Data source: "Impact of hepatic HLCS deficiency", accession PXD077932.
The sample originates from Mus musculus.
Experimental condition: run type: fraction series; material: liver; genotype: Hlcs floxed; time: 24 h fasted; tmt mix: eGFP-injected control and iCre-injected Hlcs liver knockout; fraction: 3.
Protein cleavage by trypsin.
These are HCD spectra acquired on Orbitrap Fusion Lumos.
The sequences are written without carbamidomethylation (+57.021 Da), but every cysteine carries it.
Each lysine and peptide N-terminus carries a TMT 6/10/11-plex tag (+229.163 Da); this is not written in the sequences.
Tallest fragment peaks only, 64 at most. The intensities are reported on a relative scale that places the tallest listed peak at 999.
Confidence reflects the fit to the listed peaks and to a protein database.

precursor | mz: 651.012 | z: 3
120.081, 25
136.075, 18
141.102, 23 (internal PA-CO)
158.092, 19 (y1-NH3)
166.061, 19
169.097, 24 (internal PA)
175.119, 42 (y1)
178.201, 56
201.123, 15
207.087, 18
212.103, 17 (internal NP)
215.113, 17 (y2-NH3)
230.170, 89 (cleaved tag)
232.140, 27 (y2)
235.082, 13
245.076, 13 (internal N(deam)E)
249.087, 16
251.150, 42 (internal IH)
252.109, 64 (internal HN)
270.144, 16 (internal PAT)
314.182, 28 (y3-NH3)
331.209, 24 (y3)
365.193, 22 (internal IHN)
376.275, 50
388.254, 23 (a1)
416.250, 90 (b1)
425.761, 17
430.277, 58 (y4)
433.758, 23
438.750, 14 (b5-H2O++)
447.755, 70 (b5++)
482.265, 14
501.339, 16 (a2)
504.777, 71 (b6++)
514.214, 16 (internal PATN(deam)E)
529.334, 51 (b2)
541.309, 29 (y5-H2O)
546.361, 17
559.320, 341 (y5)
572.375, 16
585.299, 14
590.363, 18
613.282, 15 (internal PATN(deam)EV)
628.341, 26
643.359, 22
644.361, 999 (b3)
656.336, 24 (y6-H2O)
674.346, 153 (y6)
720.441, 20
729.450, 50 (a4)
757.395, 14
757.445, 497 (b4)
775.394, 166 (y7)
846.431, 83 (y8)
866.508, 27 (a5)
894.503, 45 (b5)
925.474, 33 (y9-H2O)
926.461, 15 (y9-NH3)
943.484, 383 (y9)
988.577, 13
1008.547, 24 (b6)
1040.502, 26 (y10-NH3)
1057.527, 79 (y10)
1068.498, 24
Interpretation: WIDIHNPATN(deam)EVVGR
Match confidence: very high, 99%
Could also be: none close
Chemical formula: C84[13C]4H136N23[15N]O26 | Explained intensity: 89% | Organism: Mus musculus | Neutral mass: 1950.014 Da